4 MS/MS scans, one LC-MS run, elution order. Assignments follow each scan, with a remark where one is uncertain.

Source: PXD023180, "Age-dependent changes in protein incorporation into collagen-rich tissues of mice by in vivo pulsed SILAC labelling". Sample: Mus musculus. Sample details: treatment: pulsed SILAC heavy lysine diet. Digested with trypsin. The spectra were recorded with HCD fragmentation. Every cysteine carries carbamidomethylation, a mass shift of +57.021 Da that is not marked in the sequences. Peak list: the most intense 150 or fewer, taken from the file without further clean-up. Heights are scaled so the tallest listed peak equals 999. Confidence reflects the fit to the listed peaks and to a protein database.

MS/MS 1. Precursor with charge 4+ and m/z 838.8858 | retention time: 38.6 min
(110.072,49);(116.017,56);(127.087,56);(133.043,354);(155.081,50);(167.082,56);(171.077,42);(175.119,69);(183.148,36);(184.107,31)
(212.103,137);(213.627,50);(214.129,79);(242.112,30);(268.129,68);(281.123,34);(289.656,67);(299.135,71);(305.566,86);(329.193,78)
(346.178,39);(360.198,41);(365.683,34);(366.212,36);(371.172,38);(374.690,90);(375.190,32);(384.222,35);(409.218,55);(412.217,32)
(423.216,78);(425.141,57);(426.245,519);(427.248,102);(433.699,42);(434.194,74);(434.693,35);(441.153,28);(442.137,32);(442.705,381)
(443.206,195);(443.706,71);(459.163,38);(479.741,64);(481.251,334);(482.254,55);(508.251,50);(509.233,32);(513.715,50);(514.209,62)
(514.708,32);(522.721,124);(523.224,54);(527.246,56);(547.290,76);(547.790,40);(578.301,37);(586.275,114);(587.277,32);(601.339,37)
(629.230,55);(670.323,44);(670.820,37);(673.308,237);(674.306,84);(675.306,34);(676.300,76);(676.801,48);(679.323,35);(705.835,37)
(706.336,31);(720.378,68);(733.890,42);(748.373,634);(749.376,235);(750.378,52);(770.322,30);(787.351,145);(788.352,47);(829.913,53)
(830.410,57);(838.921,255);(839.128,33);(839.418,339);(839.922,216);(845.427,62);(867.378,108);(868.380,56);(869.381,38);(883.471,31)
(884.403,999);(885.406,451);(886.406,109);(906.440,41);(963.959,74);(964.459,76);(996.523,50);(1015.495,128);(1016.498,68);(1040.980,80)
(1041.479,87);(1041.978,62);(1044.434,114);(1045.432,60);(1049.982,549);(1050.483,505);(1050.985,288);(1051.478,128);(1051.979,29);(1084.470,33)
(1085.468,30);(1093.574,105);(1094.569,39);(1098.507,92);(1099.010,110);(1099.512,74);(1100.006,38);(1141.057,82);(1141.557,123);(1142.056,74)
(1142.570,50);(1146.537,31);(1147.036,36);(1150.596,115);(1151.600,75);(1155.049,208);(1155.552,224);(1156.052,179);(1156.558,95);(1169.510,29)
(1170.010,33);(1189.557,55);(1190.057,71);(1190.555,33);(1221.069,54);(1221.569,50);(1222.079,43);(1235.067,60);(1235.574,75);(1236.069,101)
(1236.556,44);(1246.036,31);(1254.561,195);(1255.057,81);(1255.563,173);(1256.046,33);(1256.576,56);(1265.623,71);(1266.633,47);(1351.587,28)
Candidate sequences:
1. RGPP[Oxidation]GPP[Oxidation]GPP[Oxidation]GPSGTIGFHDGDPLCPNSCPPGR (more likely than not)
Ion assignments: 110.072: imm(H), 127.087: internal GP-CO, 133.043: imm(C(cam)), 155.081: internal GP, 171.077: internal P[Oxidation]G, 175.119: y(1), 184.107: internal PN-CO, 212.103: internal PN, 213.627: y(4)²⁺, 214.129: b(2), 242.112: internal GPS, 268.129: internal GPP[Oxidation], 281.123: internal PNS-H2O, 289.656: b(6)²⁺, 299.135: internal PNS, 329.193: y(3), 346.178: b(7)²⁺, 365.683: b(8)-H2O²⁺, 371.172: internal PLC, 374.690: b(8)²⁺, 375.190: b(8)²⁺+i, 409.218: y(4)-NH3, 423.216: b(9)²⁺, 425.141: internal HDGD, 426.245: y(4), 427.248: y(4)+i, 433.699: y(8)-H2O²⁺, 434.194: y(8)-NH3²⁺, 434.693: y(8)-NH3²⁺+i, 442.705: y(8)²⁺, 443.206: y(8)²⁺+i, 443.706: y(8)²⁺+2i, 459.163: internal CPNS, 479.741: b(10)²⁺, 481.251: b(5), 482.254: b(5)+i, 508.251: b(11)²⁺, 509.233: internal PP[Oxidation]GPSG, 513.715: y(9)-H2O²⁺, 514.209: y(9)-NH3²⁺, 514.708: y(9)-NH3²⁺+i, 522.721: y(9)²⁺, 523.224: y(9)²⁺+i, 578.301: b(6), 586.275: y(5), 587.277: y(5)+i, 670.323: b(15)-H2O²⁺, 670.820: b(15)-H2O²⁺+i, 673.308: y(6), 674.306: y(6)+i, 675.306: y(6)+2i, 676.300: y(12)-H2O²⁺, 676.801: y(12)-H2O²⁺+i, 679.323: b(15)²⁺, 720.378: a(8), 748.373: b(8), 749.376: b(8)+i, 750.378: b(8)+2i, 770.322: y(7)-NH3, 787.351: y(7), 788.352: y(7)+i, 845.427: b(9), 867.378: y(8)-NH3, 868.380: y(8)-NH3+i, 869.381: y(8)-NH3+2i, 884.403: y(8), 885.406: y(8)+i, 886.406: y(8)+2i, 906.440: b(19)²⁺, 963.959: b(20)²⁺, 964.459: b(20)²⁺+i, 1015.495: b(11), 1016.498: b(11)+i, 1040.980: b(22)-H2O²⁺, 1041.479: b(22)-H2O²⁺+i, 1041.978: b(22)-H2O²⁺+2i, 1044.434: y(9), 1045.432: y(9)+i, 1049.982: b(22)²⁺, 1050.483: b(22)²⁺+i, 1050.985: b(22)²⁺+2i, 1051.478: b(22)²⁺+3i, 1098.507: b(23)²⁺, 1099.010: b(23)²⁺+i, 1099.512: b(23)²⁺+2i, 1100.006: b(23)²⁺+3i, 1155.049: b(24)²⁺, 1155.552: b(24)²⁺+i, 1156.052: b(24)²⁺+2i, 1156.558: b(24)²⁺+3i, 1169.510: y(22)²⁺, 1170.010: y(22)²⁺+i, 1235.067: b(25)²⁺, 1235.574: b(25)²⁺+i, 1236.069: b(25)²⁺+2i, 1236.556: y(11)-H2O, 1246.036: y(24)-NH3²⁺, 1254.561: y(11), 1255.563: y(11)+i, 1256.576: y(11)+2i, 1351.587: y(12)-H2O

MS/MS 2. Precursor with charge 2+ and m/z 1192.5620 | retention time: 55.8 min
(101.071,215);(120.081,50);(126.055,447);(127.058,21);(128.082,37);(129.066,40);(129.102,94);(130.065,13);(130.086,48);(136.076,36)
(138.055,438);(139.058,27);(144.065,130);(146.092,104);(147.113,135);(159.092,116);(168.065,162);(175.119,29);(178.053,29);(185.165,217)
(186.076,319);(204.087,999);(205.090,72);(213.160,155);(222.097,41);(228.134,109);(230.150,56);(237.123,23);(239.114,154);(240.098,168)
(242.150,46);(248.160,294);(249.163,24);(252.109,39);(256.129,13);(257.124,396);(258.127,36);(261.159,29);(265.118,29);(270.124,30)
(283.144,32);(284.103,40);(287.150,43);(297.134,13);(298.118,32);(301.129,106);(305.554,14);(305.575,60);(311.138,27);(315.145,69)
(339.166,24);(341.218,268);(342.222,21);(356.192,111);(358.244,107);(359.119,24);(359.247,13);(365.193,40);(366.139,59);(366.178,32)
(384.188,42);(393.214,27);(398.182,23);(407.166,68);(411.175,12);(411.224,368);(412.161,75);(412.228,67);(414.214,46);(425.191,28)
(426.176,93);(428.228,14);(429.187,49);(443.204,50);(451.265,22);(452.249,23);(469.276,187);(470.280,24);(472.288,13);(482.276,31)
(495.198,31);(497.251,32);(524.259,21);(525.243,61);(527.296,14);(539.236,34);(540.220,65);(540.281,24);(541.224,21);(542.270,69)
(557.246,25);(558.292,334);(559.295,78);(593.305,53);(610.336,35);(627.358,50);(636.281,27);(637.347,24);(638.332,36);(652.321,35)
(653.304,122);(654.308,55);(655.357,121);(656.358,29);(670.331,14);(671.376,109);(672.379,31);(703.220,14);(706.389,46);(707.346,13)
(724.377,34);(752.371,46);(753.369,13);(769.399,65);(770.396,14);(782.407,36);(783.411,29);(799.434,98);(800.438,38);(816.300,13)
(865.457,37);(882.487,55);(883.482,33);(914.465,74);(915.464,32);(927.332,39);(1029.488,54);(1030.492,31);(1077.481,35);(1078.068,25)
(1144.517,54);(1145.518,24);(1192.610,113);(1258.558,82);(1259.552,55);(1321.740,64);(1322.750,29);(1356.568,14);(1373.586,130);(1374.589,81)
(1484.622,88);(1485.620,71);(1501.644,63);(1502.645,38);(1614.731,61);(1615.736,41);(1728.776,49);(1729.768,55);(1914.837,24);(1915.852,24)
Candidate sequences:
1. LVQQWNLQDNDDDQLFYTK with an M+1 precursor (highly likely)
Calculated mass: 2382.1128 Da | Intensity explained: 46% | Order not shown by the fragments: L1-V2
Ion assignments: 101.071: imm(Q), 120.081: imm(F), 129.102: y(1)-H2O, 130.086: y(1)-NH3, 136.076: imm(Y), 147.113: y(1), 159.092: imm(W), 185.165: a(2), 213.160: b(2), 230.150: y(2)-H2O, 248.160: y(2), 249.163: y(2)+i, 341.218: b(3), 342.222: b(3)+i, 356.192: internal VQQ, 359.119: internal DDQ, 393.214: y(3)-H2O, 411.224: y(3), 412.228: y(3)+i, 414.214: internal WNL, 429.187: internal QWN, 443.204: internal QQW, 451.265: b(4)-H2O, 452.249: b(4)-NH3, 469.276: b(4), 470.280: b(4)+i, 540.281: y(4)-H2O, 542.270: internal VQQW, 557.246: internal QQWN, 558.292: y(4), 559.295: y(4)+i, 627.358: a(5), 637.347: b(5)-H2O, 638.332: b(5)-NH3, 655.357: b(5), 656.358: b(5)+i, 671.376: y(5), 672.379: y(5)+i, 752.371: b(6)-NH3, 753.369: b(6)-NH3+i, 769.399: b(6), 770.396: b(6)+i, 782.407: y(6)-NH3, 783.411: y(6)-NH3+i, 799.434: y(6), 800.438: y(6)+i, 865.457: b(7)-NH3, 882.487: b(7), 883.482: b(7)+i, 914.465: y(7), 915.464: y(7)+i, 1029.488: y(8), 1030.492: y(8)+i, 1077.481: y(17)-NH3²⁺, 1144.517: y(9), 1145.518: y(9)+i, 1258.558: y(10), 1259.552: y(10)+i, 1356.568: y(11)-NH3, 1373.586: y(11), 1374.589: y(11)+i, 1484.622: y(12)-NH3, 1485.620: y(12)-NH3+i, 1501.644: y(12), 1502.645: y(12)+i, 1614.731: y(13), 1615.736: y(13)+i, 1728.776: y(14), 1729.768: y(14)+i, 1914.837: y(15), 1915.852: y(15)+i

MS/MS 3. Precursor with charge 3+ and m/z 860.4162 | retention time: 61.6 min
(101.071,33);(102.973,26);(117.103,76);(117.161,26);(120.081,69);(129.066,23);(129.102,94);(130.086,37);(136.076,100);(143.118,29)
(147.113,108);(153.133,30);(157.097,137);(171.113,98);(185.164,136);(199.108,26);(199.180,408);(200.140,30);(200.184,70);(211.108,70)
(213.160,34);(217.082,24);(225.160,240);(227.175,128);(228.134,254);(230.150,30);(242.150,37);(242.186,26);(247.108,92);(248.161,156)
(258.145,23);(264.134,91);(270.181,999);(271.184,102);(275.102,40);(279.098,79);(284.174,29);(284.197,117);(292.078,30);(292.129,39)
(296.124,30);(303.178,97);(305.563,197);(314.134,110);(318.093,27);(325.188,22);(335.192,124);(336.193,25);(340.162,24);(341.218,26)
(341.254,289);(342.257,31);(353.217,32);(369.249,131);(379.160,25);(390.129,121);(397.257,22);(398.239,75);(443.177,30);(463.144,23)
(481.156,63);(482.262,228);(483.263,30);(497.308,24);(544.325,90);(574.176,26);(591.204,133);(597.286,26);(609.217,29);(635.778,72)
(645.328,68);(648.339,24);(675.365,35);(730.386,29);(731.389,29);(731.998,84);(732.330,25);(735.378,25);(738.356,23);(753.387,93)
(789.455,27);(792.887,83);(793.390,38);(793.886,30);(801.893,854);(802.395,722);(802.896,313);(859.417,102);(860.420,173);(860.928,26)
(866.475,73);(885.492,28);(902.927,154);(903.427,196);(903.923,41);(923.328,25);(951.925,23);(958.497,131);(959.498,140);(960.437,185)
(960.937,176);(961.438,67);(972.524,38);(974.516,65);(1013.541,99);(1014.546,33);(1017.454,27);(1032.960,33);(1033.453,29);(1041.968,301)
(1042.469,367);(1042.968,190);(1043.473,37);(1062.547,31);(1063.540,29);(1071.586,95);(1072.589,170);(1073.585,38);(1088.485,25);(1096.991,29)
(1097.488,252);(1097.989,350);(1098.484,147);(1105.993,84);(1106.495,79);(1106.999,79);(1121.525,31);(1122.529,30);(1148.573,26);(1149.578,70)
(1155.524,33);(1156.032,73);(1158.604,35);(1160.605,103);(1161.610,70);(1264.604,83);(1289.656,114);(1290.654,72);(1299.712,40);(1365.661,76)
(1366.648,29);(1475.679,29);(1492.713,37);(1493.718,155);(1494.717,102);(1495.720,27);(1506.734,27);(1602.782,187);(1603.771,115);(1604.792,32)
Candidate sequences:
1. VGLVQYN[Deamidated]SDPTDEFFLRDFSTK (highly likely)
Calculated mass: 2578.2227 Da | Intensity explained: 70% | Order not shown by the fragments: V1-G2, S8-D9, P10-D12
Ion assignments: 101.071: imm(Q), 120.081: imm(F), 129.102: a(2), 130.086: y(1)-NH3, 136.076: imm(Y), 143.118: internal GL-CO, 147.113: y(1), 157.097: b(2), 171.113: internal GL, 185.164: internal LV-CO, 199.108: internal PT, 200.140: internal VQ-CO, 213.160: internal LV, 217.082: internal TD, 228.134: internal VQ, 230.150: y(2)-H2O, 242.186: a(3), 248.161: y(2), 264.134: internal QY-CO, 270.181: b(3), 271.184: b(3)+i, 279.098: internal YN[Deamidated], 292.129: internal QY, 296.124: internal DPT-H2O, 314.134: internal DPT, 318.093: internal N[Deamidated]SD, 335.192: y(3), 336.193: y(3)+i, 341.218: internal LVQ, 341.254: a(4), 342.257: a(4)+i, 369.249: b(4), 398.239: internal GLVQ, 443.177: internal PTDE, 481.156: internal YN[Deamidated]SD, 482.262: y(4), 483.263: y(4)+i, 497.308: b(5), 597.286: y(5), 645.328: y(10)²⁺, 735.378: y(6)-H2O, 753.387: y(6), 792.887: y(13)-H2O²⁺, 793.390: y(13)-H2O²⁺+i, 793.886: y(13)-H2O²⁺+2i, 801.893: y(13)²⁺, 802.395: y(13)²⁺+i, 802.896: y(13)²⁺+2i, 860.420: precursor³⁺, 866.475: y(7), 902.927: y(15)²⁺, 903.427: y(15)²⁺+i, 903.923: y(15)²⁺+2i, 951.925: y(16)-NH3²⁺, 960.437: y(16)²⁺, 960.937: y(16)²⁺+i, 961.438: y(16)²⁺+2i, 1013.541: y(8), 1014.546: y(8)+i, 1032.960: y(17)-H2O²⁺, 1033.453: y(17)-H2O²⁺+i, 1041.968: y(17)²⁺, 1042.469: y(17)²⁺+i, 1042.968: y(17)²⁺+2i, 1043.473: y(17)²⁺+3i, 1096.991: y(18)-H2O²⁺, 1097.488: y(18)-NH3²⁺, 1097.989: y(18)-NH3²⁺+i, 1098.484: y(18)-NH3²⁺+2i, 1105.993: y(18)²⁺, 1106.495: y(18)²⁺+i, 1106.999: y(18)²⁺+2i, 1155.524: y(19)²⁺, 1156.032: y(19)²⁺+i, 1160.605: y(9), 1161.610: y(9)+i, 1289.656: y(10), 1290.654: y(10)+i, 1602.782: y(13), 1603.771: y(13)+i, 1604.792: y(13)+2i

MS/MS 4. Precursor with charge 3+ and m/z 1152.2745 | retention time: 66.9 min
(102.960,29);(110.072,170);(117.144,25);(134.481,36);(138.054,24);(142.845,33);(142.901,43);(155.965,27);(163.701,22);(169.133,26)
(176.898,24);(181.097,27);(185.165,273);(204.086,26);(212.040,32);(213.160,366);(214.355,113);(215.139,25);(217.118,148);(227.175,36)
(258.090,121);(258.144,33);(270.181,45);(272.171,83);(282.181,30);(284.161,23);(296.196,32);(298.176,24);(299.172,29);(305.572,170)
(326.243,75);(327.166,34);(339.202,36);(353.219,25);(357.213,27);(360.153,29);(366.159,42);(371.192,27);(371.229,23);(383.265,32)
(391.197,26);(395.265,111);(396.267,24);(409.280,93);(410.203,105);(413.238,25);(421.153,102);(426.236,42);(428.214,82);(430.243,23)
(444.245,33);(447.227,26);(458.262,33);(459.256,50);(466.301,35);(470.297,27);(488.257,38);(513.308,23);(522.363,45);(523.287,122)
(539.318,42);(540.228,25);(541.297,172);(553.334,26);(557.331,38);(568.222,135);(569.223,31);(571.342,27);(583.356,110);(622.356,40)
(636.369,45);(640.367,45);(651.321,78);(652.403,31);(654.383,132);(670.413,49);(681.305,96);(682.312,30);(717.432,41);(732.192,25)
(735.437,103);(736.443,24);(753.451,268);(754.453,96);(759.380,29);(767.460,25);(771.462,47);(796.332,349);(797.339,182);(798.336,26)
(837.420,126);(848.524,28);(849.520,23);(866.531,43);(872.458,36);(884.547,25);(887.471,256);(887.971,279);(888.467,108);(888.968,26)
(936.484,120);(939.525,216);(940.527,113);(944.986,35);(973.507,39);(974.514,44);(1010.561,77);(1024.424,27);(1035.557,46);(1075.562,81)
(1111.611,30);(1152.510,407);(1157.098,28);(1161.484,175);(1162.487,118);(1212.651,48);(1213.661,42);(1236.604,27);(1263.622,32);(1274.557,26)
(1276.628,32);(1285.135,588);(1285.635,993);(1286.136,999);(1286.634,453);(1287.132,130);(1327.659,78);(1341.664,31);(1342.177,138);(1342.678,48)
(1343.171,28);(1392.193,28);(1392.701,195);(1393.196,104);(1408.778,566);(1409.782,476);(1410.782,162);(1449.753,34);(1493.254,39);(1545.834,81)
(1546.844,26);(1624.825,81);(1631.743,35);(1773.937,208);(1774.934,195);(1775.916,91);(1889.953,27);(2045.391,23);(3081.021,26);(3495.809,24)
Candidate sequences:
1. VLLGSSLTIPCYFIDPMHPVTTAPSTAPLTPR with an M+2 precursor (almost certain)
Calculated mass: 3451.7884 Da | Intensity explained: 68% | Order not shown by the fragments: V1-L2, C11-I14, P16-M17, P19-V20, P24-A27, P28-T30, P31-R32
Ion assignments: 110.072: imm(H), 185.165: a(2), 213.160: b(2), 215.139: internal LT, 227.175: internal LL, 258.090: internal PC, 258.144: internal LGS, 272.171: y(2), 282.181: internal APL, 298.176: internal PVT, 326.243: b(3), 366.159: internal PMH, 371.192: internal TTAP, 371.229: internal LLGS, 383.265: b(4), 421.153: internal PCY, 470.297: b(5), 539.318: b(6)-H2O, 557.331: b(6), 568.222: internal PCYF, 569.223: internal PCYF+i, 583.356: y(5), 652.403: b(7)-H2O, 670.413: b(7), 681.305: internal PCYFI, 682.312: internal PCYFI+i, 753.451: b(8)-H2O, 754.453: b(8)-H2O+i, 771.462: b(8), 796.332: internal PCYFID, 797.339: internal PCYFID+i, 798.336: internal PCYFID+2i, 866.531: b(9)-H2O, 884.547: b(9), 887.471: y(17)²⁺, 887.971: y(17)²⁺+i, 888.467: y(17)²⁺+2i, 888.968: y(17)²⁺+3i, 939.525: y(9), 940.527: y(9)+i, 944.986: y(18)²⁺, 1010.561: y(10), 1111.611: y(11), 1212.651: y(12), 1213.661: y(12)+i, 1236.604: y(22)²⁺, 1276.628: y(23)-NH3²⁺, 1285.135: y(23)²⁺, 1285.635: y(23)²⁺+i, 1286.136: y(23)²⁺+2i, 1286.634: y(23)²⁺+3i, 1341.664: y(24)²⁺, 1342.177: y(24)²⁺+i, 1342.678: y(24)²⁺+2i, 1343.171: y(24)²⁺+3i, 1392.193: y(25)²⁺, 1392.701: y(25)²⁺+i, 1393.196: y(25)²⁺+2i, 1408.778: y(14), 1409.782: y(14)+i, 1410.782: y(14)+2i, 1545.834: y(15), 1546.844: y(15)+i, 1773.937: y(17), 1774.934: y(17)+i, 1775.916: y(17)+2i, 1889.953: b(17)-H2O